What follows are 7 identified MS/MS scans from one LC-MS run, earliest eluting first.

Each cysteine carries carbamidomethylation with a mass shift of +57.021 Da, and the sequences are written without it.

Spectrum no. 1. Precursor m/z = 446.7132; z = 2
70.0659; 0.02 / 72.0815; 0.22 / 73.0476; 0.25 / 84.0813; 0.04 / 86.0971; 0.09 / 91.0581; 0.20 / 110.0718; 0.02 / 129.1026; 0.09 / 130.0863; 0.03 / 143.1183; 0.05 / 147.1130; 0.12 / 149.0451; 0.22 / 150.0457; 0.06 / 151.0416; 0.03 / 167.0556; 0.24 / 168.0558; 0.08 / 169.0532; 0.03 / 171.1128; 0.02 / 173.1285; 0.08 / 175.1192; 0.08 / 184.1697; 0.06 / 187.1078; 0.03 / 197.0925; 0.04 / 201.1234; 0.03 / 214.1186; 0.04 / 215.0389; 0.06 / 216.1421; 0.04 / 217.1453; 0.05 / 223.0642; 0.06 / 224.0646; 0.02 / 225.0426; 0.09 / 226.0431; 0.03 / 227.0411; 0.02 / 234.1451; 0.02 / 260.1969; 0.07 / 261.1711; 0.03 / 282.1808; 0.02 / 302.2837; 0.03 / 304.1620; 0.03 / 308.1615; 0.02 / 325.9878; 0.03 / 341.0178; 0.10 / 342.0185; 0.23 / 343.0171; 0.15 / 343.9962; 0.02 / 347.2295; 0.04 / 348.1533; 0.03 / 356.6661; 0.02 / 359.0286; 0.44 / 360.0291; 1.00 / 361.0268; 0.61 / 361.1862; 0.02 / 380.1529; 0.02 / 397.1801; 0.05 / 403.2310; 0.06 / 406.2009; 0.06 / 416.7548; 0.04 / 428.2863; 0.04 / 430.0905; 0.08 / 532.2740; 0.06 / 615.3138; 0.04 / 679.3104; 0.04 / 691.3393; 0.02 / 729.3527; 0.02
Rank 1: VNM[Oxidation]EVER (confidence 0.90)
Share of listed intensity explained: 11%
Source protein: FtsH protease (FTSH, D8LBE1)
Residues: 658-664
Order taken from the database: none
Peak assignments:
70.0659; 0.02 "?" / 72.0815; 0.22 "Imm-V" / 73.0476; 0.25 "?" / 84.0813; 0.04 "?" / 86.0971; 0.09 "?" / 91.0581; 0.20 "?" / 110.0718; 0.02 "?" / 129.1026; 0.09 "?" / 130.0863; 0.03 "?" / 143.1183; 0.05 "?" / 147.1130; 0.12 "?" / 149.0451; 0.22 "?" / 150.0457; 0.06 "?" / 151.0416; 0.03 "?" / 167.0556; 0.24 "?" / 168.0558; 0.08 "?" / 169.0532; 0.03 "?" / 171.1128; 0.02 "?" / 173.1285; 0.08 "?" / 175.1192; 0.08 "y1+" / 184.1697; 0.06 "?" / 187.1078; 0.03 "?" / 197.0925; 0.04 "b2-NH3+" / 201.1234; 0.03 "?" / 214.1186; 0.04 "b2+" / 215.0389; 0.06 "?" / 216.1421; 0.04 "?" / 217.1453; 0.05 "?" / 223.0642; 0.06 "?" / 224.0646; 0.02 "?" / 225.0426; 0.09 "?" / 226.0431; 0.03 "?" / 227.0411; 0.02 "?" / 234.1451; 0.02 "?" / 260.1969; 0.07 "?" / 261.1711; 0.03 "?" / 282.1808; 0.02 "?" / 302.2837; 0.03 "?" / 304.1620; 0.03 "y2+" / 308.1615; 0.02 "?" / 325.9878; 0.03 "?" / 341.0178; 0.10 "?" / 342.0185; 0.23 "?" / 343.0171; 0.15 "?" / 343.9962; 0.02 "?" / 347.2295; 0.04 "?" / 348.1533; 0.03 "?" / 356.6661; 0.02 "?" / 359.0286; 0.44 "?" / 360.0291; 1.00 "?" / 361.0268; 0.61 "?" / 361.1862; 0.02 "?" / 380.1529; 0.02 "?" / 397.1801; 0.05 "y6++" / 403.2310; 0.06 "y3+" / 406.2009; 0.06 "?" / 416.7548; 0.04 "?" / 428.2863; 0.04 "?" / 430.0905; 0.08 "?" / 532.2740; 0.06 "y4+" / 615.3138; 0.04 "y5-CH4SO+" / 679.3104; 0.04 "y5+" / 691.3393; 0.02 "?" / 729.3527; 0.02 "y6-CH4SO+"

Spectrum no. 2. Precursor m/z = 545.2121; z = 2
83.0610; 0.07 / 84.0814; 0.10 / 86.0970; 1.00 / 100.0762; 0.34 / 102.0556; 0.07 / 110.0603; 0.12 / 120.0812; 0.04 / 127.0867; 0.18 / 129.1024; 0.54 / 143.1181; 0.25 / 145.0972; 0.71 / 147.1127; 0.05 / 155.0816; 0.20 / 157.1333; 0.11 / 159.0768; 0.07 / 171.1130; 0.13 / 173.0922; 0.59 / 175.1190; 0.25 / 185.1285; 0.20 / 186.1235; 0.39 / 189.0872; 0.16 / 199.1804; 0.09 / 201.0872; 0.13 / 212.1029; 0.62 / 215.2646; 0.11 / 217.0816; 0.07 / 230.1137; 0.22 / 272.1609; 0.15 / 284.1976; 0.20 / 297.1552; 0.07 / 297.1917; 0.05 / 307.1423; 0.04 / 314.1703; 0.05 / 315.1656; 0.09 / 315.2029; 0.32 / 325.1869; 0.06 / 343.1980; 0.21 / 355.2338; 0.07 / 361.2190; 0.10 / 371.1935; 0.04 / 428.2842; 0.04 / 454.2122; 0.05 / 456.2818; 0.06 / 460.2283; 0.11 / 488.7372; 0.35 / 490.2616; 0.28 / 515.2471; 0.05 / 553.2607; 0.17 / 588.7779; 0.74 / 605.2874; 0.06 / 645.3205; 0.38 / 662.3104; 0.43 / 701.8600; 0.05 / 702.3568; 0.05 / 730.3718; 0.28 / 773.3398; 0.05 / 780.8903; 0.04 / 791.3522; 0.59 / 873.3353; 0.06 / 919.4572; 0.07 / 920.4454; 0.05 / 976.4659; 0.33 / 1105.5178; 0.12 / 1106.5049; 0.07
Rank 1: SEGCAMFCK (confidence 0.90)
Share of listed intensity explained: 9%
Source protein: 60S acidic ribosomal protein P1 (Esi_0039_0064, D7FZX8)
Residues: 98-106
Order taken from the database: S1-E2, G3-M6
Peak assignments:
83.0610; 0.07 "?" / 84.0814; 0.10 "Imm-K-NH3" / 86.0970; 1.00 "?" / 100.0762; 0.34 "?" / 102.0556; 0.07 "Imm-E" / 110.0603; 0.12 "?" / 120.0812; 0.04 "Imm-F" / 127.0867; 0.18 "?" / 129.1024; 0.54 "y1-H2O+" / 143.1181; 0.25 "?" / 145.0972; 0.71 "?" / 147.1127; 0.05 "y1+" / 155.0816; 0.20 "?" / 157.1333; 0.11 "?" / 159.0768; 0.07 "?" / 171.1130; 0.13 "?" / 173.0922; 0.59 "?" / 175.1190; 0.25 "?" / 185.1285; 0.20 "?" / 186.1235; 0.39 "?" / 189.0872; 0.16 "a2+" / 199.1804; 0.09 "?" / 201.0872; 0.13 "?" / 212.1029; 0.62 "?" / 215.2646; 0.11 "?" / 217.0816; 0.07 "b2+" / 230.1137; 0.22 "?" / 272.1609; 0.15 "?" / 284.1976; 0.20 "?" / 297.1552; 0.07 "?" / 297.1917; 0.05 "?" / 307.1423; 0.04 "y2+" / 314.1703; 0.05 "?" / 315.1656; 0.09 "?" / 315.2029; 0.32 "?" / 325.1869; 0.06 "?" / 343.1980; 0.21 "?" / 355.2338; 0.07 "?" / 361.2190; 0.10 "?" / 371.1935; 0.04 "?" / 428.2842; 0.04 "?" / 454.2122; 0.05 "y3+" / 456.2818; 0.06 "?" / 460.2283; 0.11 "?" / 488.7372; 0.35 "?" / 490.2616; 0.28 "?" / 515.2471; 0.05 "?" / 553.2607; 0.17 "?" / 588.7779; 0.74 "?" / 605.2874; 0.06 "?" / 645.3205; 0.38 "?" / 662.3104; 0.43 "?" / 701.8600; 0.05 "?" / 702.3568; 0.05 "?" / 730.3718; 0.28 "?" / 773.3398; 0.05 "?" / 780.8903; 0.04 "?" / 791.3522; 0.59 "?" / 873.3353; 0.06 "y7+" / 919.4572; 0.07 "?" / 920.4454; 0.05 "?" / 976.4659; 0.33 "?" / 1105.5178; 0.12 "?" / 1106.5049; 0.07 "?"

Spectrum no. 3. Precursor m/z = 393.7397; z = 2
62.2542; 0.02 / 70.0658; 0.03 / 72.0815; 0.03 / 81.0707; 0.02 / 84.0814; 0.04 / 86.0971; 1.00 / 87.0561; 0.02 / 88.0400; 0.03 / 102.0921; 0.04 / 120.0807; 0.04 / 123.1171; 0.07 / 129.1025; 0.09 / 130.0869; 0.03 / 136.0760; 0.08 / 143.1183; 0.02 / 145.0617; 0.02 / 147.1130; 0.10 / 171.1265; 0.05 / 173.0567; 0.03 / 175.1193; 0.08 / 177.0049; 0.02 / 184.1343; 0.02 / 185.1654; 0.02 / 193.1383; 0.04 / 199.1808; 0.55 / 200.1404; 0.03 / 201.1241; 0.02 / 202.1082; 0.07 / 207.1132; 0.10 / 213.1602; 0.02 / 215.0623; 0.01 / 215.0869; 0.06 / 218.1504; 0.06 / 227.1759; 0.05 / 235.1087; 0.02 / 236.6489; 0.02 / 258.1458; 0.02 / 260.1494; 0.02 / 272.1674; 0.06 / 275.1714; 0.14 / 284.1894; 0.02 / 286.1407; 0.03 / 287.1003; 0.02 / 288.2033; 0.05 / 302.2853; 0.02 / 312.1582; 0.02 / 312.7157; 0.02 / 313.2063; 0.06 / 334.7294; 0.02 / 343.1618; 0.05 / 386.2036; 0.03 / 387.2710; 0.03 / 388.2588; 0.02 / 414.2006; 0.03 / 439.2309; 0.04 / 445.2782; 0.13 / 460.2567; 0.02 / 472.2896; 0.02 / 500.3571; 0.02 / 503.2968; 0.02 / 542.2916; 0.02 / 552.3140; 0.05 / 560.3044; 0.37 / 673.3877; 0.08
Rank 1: LIDGLGAK (confidence 0.99)
Share of listed intensity explained: 66%
Source protein: glycerophosphodiester phosphodiesterase (Esi_0132_0008, D8LEK2)
Residues: 210-217
Order taken from the database: none
Peak assignments:
62.2542; 0.02 "?" / 70.0658; 0.03 "?" / 72.0815; 0.03 "?" / 81.0707; 0.02 "?" / 84.0814; 0.04 "Imm-K-NH3" / 86.0971; 1.00 "Imm-L/I" / 87.0561; 0.02 "?" / 88.0400; 0.03 "Imm-D" / 102.0921; 0.04 "?" / 120.0807; 0.04 "?" / 123.1171; 0.07 "?" / 129.1025; 0.09 "y1-H2O+" / 130.0869; 0.03 "y1-NH3+" / 136.0760; 0.08 "?" / 143.1183; 0.02 "?" / 145.0617; 0.02 "internal DG-CO" / 147.1130; 0.10 "y1+" / 171.1265; 0.05 "?" / 173.0567; 0.03 "internal DG" / 175.1193; 0.08 "?" / 177.0049; 0.02 "?" / 184.1343; 0.02 "?" / 185.1654; 0.02 "?" / 193.1383; 0.04 "?" / 199.1808; 0.55 "a2+" / 200.1404; 0.03 "y2-H2O+" / 201.1241; 0.02 "y2-NH3+" / 202.1082; 0.07 "?" / 207.1132; 0.10 "?" / 213.1602; 0.02 "?" / 215.0623; 0.01 "?" / 215.0869; 0.06 "?" / 218.1504; 0.06 "y2+" / 227.1759; 0.05 "b2+" / 235.1087; 0.02 "?" / 236.6489; 0.02 "?" / 258.1458; 0.02 "y3-NH3+" / 260.1494; 0.02 "?" / 272.1674; 0.06 "?" / 275.1714; 0.14 "y3+" / 284.1894; 0.02 "?" / 286.1407; 0.03 "internal IDG" / 287.1003; 0.02 "?" / 288.2033; 0.05 "?" / 302.2853; 0.02 "?" / 312.1582; 0.02 "?" / 312.7157; 0.02 "?" / 313.2063; 0.06 "?" / 334.7294; 0.02 "?" / 343.1618; 0.05 "internal DGLG" / 386.2036; 0.03 "?" / 387.2710; 0.03 "?" / 388.2588; 0.02 "y4+" / 414.2006; 0.03 "?" / 439.2309; 0.04 "?" / 445.2782; 0.13 "y5+" / 460.2567; 0.02 "?" / 472.2896; 0.02 "?" / 500.3571; 0.02 "?" / 503.2968; 0.02 "?" / 542.2916; 0.02 "y6-H2O+" / 552.3140; 0.05 "?" / 560.3044; 0.37 "y6+" / 673.3877; 0.08 "y7+"

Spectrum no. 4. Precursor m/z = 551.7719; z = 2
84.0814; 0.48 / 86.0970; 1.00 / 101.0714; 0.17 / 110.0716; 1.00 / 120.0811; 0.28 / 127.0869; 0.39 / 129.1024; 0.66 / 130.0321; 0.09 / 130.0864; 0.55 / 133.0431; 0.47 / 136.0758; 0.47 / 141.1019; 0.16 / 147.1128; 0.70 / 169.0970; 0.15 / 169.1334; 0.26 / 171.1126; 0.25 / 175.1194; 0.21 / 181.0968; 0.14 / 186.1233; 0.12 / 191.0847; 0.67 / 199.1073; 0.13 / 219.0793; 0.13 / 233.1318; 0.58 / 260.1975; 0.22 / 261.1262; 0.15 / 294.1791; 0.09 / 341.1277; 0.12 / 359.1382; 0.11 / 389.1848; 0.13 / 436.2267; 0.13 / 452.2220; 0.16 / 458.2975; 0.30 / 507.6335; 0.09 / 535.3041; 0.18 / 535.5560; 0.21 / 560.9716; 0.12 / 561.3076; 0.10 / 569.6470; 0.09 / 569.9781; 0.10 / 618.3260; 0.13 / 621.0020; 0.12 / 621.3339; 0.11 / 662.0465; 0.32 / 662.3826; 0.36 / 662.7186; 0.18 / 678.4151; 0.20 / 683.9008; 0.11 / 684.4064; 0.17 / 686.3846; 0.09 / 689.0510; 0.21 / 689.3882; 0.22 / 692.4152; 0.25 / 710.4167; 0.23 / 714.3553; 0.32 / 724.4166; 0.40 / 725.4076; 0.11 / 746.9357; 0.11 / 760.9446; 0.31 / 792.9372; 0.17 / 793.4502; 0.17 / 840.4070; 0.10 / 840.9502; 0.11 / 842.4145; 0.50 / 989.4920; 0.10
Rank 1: M[Oxidation]LQYVNYR (confidence 0.98)
Share of listed intensity explained: 22%
Source protein: Small nuclear ribonucleoprotein-associated protein (SmB, D7G689)
Residues: 9-16
Order taken from the database: M1-L2, Y4-V5, N6-Y7
Peak assignments:
84.0814; 0.48 "?" / 86.0970; 1.00 "Imm-L/I" / 101.0714; 0.17 "Imm-Q" / 110.0716; 1.00 "?" / 120.0811; 0.28 "?" / 127.0869; 0.39 "?" / 129.1024; 0.66 "?" / 130.0321; 0.09 "?" / 130.0864; 0.55 "?" / 133.0431; 0.47 "?" / 136.0758; 0.47 "Imm-Y" / 141.1019; 0.16 "?" / 147.1128; 0.70 "?" / 169.0970; 0.15 "?" / 169.1334; 0.26 "?" / 171.1126; 0.25 "?" / 175.1194; 0.21 "y1+" / 181.0968; 0.14 "?" / 186.1233; 0.12 "?" / 191.0847; 0.67 "?" / 199.1073; 0.13 "?" / 219.0793; 0.13 "?" / 233.1318; 0.58 "a2+" / 260.1975; 0.22 "?" / 261.1262; 0.15 "b2+" / 294.1791; 0.09 "?" / 341.1277; 0.12 "?" / 359.1382; 0.11 "?" / 389.1848; 0.13 "b3+" / 436.2267; 0.13 "?" / 452.2220; 0.16 "y3+" / 458.2975; 0.30 "?" / 507.6335; 0.09 "?" / 535.3041; 0.18 "?" / 535.5560; 0.21 "?" / 560.9716; 0.12 "?" / 561.3076; 0.10 "?" / 569.6470; 0.09 "?" / 569.9781; 0.10 "?" / 618.3260; 0.13 "?" / 621.0020; 0.12 "?" / 621.3339; 0.11 "?" / 662.0465; 0.32 "?" / 662.3826; 0.36 "?" / 662.7186; 0.18 "?" / 678.4151; 0.20 "?" / 683.9008; 0.11 "?" / 684.4064; 0.17 "?" / 686.3846; 0.09 "?" / 689.0510; 0.21 "?" / 689.3882; 0.22 "?" / 692.4152; 0.25 "?" / 710.4167; 0.23 "?" / 714.3553; 0.32 "y5+" / 724.4166; 0.40 "?" / 725.4076; 0.11 "?" / 746.9357; 0.11 "?" / 760.9446; 0.31 "?" / 792.9372; 0.17 "?" / 793.4502; 0.17 "?" / 840.4070; 0.10 "?" / 840.9502; 0.11 "?" / 842.4145; 0.50 "y6+" / 989.4920; 0.10 "?"

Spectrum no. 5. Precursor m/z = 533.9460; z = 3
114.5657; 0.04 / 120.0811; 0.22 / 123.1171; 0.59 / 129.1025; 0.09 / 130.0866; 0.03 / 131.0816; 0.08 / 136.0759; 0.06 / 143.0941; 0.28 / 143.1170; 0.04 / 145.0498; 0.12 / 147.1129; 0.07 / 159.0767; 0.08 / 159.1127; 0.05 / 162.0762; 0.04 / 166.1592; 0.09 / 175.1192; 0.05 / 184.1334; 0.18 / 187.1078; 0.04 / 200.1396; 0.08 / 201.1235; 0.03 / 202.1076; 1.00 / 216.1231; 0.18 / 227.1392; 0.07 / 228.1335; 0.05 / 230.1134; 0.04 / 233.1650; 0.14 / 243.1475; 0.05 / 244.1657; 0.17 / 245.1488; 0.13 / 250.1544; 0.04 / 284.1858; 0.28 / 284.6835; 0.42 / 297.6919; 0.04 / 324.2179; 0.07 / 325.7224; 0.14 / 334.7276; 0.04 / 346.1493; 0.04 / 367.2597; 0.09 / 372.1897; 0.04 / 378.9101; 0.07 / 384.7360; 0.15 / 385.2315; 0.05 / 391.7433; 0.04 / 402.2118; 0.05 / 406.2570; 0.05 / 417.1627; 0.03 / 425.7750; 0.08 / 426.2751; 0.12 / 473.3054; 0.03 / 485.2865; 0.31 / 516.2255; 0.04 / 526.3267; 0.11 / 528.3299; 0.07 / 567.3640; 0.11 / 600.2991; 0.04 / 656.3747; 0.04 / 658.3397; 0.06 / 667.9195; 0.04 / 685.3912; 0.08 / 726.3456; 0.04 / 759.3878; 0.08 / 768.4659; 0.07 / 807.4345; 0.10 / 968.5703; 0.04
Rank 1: SAAAAVEAAVTGEEVPK (confidence 0.90)
Share of listed intensity explained: 12%
Source protein: Uncharacterized protein (Esi_0020_0173, D8LI03)
Residues: 198-214
Order taken from the database: S1-A2, V6-E7, A8-V10, G12-V15
Peak assignments:
114.5657; 0.04 "?" / 120.0811; 0.22 "?" / 123.1171; 0.59 "?" / 129.1025; 0.09 "y1-H2O+" / 130.0866; 0.03 "y1-NH3+" / 131.0816; 0.08 "a2+" / 136.0759; 0.06 "?" / 143.0941; 0.28 "?" / 143.1170; 0.04 "?" / 145.0498; 0.12 "?" / 147.1129; 0.07 "y1+" / 159.0767; 0.08 "b2+" / 159.1127; 0.05 "?" / 162.0762; 0.04 "?" / 166.1592; 0.09 "?" / 175.1192; 0.05 "?" / 184.1334; 0.18 "?" / 187.1078; 0.04 "?" / 200.1396; 0.08 "?" / 201.1235; 0.03 "?" / 202.1076; 1.00 "?" / 216.1231; 0.18 "?" / 227.1392; 0.07 "y2-NH3+" / 228.1335; 0.05 "?" / 230.1134; 0.04 "b3+" / 233.1650; 0.14 "?" / 243.1475; 0.05 "?" / 244.1657; 0.17 "y2+" / 245.1488; 0.13 "?" / 250.1544; 0.04 "?" / 284.1858; 0.28 "?" / 284.6835; 0.42 "?" / 297.6919; 0.04 "?" / 324.2179; 0.07 "?" / 325.7224; 0.14 "?" / 334.7276; 0.04 "?" / 346.1493; 0.04 "?" / 367.2597; 0.09 "?" / 372.1897; 0.04 "b5+" / 378.9101; 0.07 "?" / 384.7360; 0.15 "?" / 385.2315; 0.05 "?" / 391.7433; 0.04 "?" / 402.2118; 0.05 "?" / 406.2570; 0.05 "?" / 417.1627; 0.03 "?" / 425.7750; 0.08 "?" / 426.2751; 0.12 "?" / 473.3054; 0.03 "?" / 485.2865; 0.31 "?" / 516.2255; 0.04 "?" / 526.3267; 0.11 "?" / 528.3299; 0.07 "?" / 567.3640; 0.11 "?" / 600.2991; 0.04 "b7+" / 656.3747; 0.04 "?" / 658.3397; 0.06 "y6+" / 667.9195; 0.04 "?" / 685.3912; 0.08 "?" / 726.3456; 0.04 "?" / 759.3878; 0.08 "y7+" / 768.4659; 0.07 "?" / 807.4345; 0.10 "?" / 968.5703; 0.04 "?"

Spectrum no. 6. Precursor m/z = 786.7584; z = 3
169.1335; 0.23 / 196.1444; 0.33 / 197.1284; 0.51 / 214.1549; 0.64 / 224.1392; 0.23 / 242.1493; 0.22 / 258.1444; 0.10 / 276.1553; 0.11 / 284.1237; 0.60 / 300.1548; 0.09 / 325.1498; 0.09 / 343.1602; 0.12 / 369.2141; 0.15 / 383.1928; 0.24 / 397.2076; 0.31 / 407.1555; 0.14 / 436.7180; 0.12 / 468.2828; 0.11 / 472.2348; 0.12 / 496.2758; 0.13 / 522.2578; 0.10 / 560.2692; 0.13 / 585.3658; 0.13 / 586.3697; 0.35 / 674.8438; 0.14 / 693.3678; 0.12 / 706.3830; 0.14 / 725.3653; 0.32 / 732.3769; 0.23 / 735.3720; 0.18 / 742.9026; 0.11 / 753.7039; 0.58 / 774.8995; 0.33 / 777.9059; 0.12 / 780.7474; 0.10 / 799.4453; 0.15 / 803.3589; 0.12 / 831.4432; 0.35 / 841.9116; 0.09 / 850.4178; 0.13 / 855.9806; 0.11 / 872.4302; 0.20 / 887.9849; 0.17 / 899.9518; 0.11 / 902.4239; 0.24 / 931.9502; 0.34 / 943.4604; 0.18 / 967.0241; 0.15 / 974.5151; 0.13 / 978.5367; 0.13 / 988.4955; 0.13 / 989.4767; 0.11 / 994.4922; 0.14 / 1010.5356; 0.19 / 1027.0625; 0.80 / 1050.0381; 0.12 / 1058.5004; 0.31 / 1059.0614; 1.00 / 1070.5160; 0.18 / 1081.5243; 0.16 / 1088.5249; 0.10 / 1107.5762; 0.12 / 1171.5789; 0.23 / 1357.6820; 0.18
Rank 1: QLPSGTLLVTGPYSVNGVPM[Oxidation]RR (confidence 0.90)
Share of listed intensity explained: 39%
Source protein: 60S ribosomal protein L6 (Esi_0055_0025, D7G468)
Residues: 61-82
Order taken from the database: Q1-L2, G5-T6, G11-R22
Peak assignments:
169.1335; 0.23 "?" / 196.1444; 0.33 "?" / 197.1284; 0.51 "?" / 214.1549; 0.64 "a2+" / 224.1392; 0.23 "b2-H2O+" / 242.1493; 0.22 "b2+" / 258.1444; 0.10 "internal VTG" / 276.1553; 0.11 "?" / 284.1237; 0.60 "?" / 300.1548; 0.09 "?" / 325.1498; 0.09 "?" / 343.1602; 0.12 "internal PSGT" / 369.2141; 0.15 "?" / 383.1928; 0.24 "?" / 397.2076; 0.31 "?" / 407.1555; 0.14 "?" / 436.7180; 0.12 "?" / 468.2828; 0.11 "?" / 472.2348; 0.12 "?" / 496.2758; 0.13 "?" / 522.2578; 0.10 "?" / 560.2692; 0.13 "?" / 585.3658; 0.13 "?" / 586.3697; 0.35 "?" / 674.8438; 0.14 "y12++" / 693.3678; 0.12 "y13-CH4SO++" / 706.3830; 0.14 "?" / 725.3653; 0.32 "y13++" / 732.3769; 0.23 "?" / 735.3720; 0.18 "?" / 742.9026; 0.11 "y14-CH4SO++" / 753.7039; 0.58 "?" / 774.8995; 0.33 "y14++" / 777.9059; 0.12 "?" / 780.7474; 0.10 "precursor-H2O+++" / 799.4453; 0.15 "y15-CH4SO++" / 803.3589; 0.12 "?" / 831.4432; 0.35 "y15++" / 841.9116; 0.09 "?" / 850.4178; 0.13 "?" / 855.9806; 0.11 "y16-CH4SO++" / 872.4302; 0.20 "?" / 887.9849; 0.17 "y16++" / 899.9518; 0.11 "?" / 902.4239; 0.24 "?" / 931.9502; 0.34 "?" / 943.4604; 0.18 "?" / 967.0241; 0.15 "y18++" / 974.5151; 0.13 "?" / 978.5367; 0.13 "y19-CH4SO++" / 988.4955; 0.13 "?" / 989.4767; 0.11 "?" / 994.4922; 0.14 "?" / 1010.5356; 0.19 "y19++" / 1027.0625; 0.80 "y20-CH4SO++" / 1050.0381; 0.12 "?" / 1058.5004; 0.31 "?" / 1059.0614; 1.00 "y20++" / 1070.5160; 0.18 "?" / 1081.5243; 0.16 "?" / 1088.5249; 0.10 "?" / 1107.5762; 0.12 "?" / 1171.5789; 0.23 "?" / 1357.6820; 0.18 "?"
Another precursor seems to contribute: VPGEIYQDVSVLDAHNVM[Oxidation]VEK (3+, m/z 786.73): b2+ 197.13, y2+ 276.16, b4+ 383.19, b5+ 496.28, y4+ 522.26, y6+ 735.37, y7+ 872.43, b8+ 902.42, y8+ 943.46, y9+ 1058.50, b10+ 1088.52, y10+ 1171.58, y12+ 1357.68

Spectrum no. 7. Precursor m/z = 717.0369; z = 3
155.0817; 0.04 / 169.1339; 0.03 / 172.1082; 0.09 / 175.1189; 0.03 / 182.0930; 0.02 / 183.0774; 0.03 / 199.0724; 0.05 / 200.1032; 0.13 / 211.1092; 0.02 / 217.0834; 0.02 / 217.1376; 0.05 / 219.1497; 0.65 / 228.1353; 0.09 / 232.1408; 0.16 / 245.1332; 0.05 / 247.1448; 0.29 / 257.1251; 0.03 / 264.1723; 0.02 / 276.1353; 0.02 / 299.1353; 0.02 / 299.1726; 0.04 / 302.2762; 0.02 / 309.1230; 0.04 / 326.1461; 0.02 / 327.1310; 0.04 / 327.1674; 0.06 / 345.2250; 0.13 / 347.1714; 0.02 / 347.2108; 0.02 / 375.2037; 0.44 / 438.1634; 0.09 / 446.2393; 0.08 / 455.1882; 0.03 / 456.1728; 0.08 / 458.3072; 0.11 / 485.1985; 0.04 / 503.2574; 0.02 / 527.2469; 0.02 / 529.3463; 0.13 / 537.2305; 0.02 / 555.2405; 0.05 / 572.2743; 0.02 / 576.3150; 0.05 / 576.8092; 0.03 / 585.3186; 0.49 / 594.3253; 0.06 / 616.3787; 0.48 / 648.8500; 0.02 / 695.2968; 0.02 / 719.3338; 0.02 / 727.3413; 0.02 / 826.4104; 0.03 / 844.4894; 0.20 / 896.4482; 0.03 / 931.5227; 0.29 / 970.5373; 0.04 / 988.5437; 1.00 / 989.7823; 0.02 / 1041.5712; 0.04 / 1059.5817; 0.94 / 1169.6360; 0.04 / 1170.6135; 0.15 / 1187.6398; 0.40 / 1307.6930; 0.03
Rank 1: LMLPSQGDPVATLVGSHSPDK (confidence 0.90)
Share of listed intensity explained: 3%
Source protein: Uncharacterized protein (Esi_0008_0242, D7G778)
Residues: 183-203
Order taken from the database: L1-M2, P4-D8, P9-L13, G15-K21
Peak assignments:
155.0817; 0.04 "?" / 169.1339; 0.03 "?" / 172.1082; 0.09 "?" / 175.1189; 0.03 "?" / 182.0930; 0.02 "?" / 183.0774; 0.03 "?" / 199.0724; 0.05 "?" / 200.1032; 0.13 "?" / 211.1092; 0.02 "?" / 217.0834; 0.02 "?" / 217.1376; 0.05 "a2+" / 219.1497; 0.65 "?" / 228.1353; 0.09 "?" / 232.1408; 0.16 "?" / 245.1332; 0.05 "b2+" / 247.1448; 0.29 "?" / 257.1251; 0.03 "?" / 264.1723; 0.02 "?" / 276.1353; 0.02 "?" / 299.1353; 0.02 "?" / 299.1726; 0.04 "?" / 302.2762; 0.02 "?" / 309.1230; 0.04 "?" / 326.1461; 0.02 "?" / 327.1310; 0.04 "?" / 327.1674; 0.06 "?" / 345.2250; 0.13 "?" / 347.1714; 0.02 "?" / 347.2108; 0.02 "?" / 375.2037; 0.44 "?" / 438.1634; 0.09 "?" / 446.2393; 0.08 "?" / 455.1882; 0.03 "?" / 456.1728; 0.08 "?" / 458.3072; 0.11 "?" / 485.1985; 0.04 "?" / 503.2574; 0.02 "?" / 527.2469; 0.02 "?" / 529.3463; 0.13 "?" / 537.2305; 0.02 "?" / 555.2405; 0.05 "?" / 572.2743; 0.02 "?" / 576.3150; 0.05 "?" / 576.8092; 0.03 "?" / 585.3186; 0.49 "?" / 594.3253; 0.06 "?" / 616.3787; 0.48 "?" / 648.8500; 0.02 "?" / 695.2968; 0.02 "?" / 719.3338; 0.02 "?" / 727.3413; 0.02 "y7+" / 826.4104; 0.03 "y8+" / 844.4894; 0.20 "?" / 896.4482; 0.03 "y18++" / 931.5227; 0.29 "?" / 970.5373; 0.04 "?" / 988.5437; 1.00 "?" / 989.7823; 0.02 "?" / 1041.5712; 0.04 "?" / 1059.5817; 0.94 "?" / 1169.6360; 0.04 "?" / 1170.6135; 0.15 "?" / 1187.6398; 0.40 "?" / 1307.6930; 0.03 "y13+"
Another precursor seems to contribute: FVQAGSEVSALLGR (2+, m/z 717.39): y1+ 175.12, y2+ 232.14, b2+ 247.14, y3+ 345.23, b3+ 375.20, b4+ 446.24, y5+ 529.35, y6+ 616.38, y8+ 844.49, y9+ 931.52, y10+ 988.54, y11+ 1059.58, y12+ 1187.64

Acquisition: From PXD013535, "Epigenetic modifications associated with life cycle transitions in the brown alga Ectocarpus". The sample was prepared from Ectocarpus siliculosus. Sample details: strain: Ec32; material: histones from isolated nuclei; extract: acid-extracted histones, SDS-PAGE gel band, protease digest. Cleavage enzyme: trypsin. Setup: Q Exactive HF-X, HCD.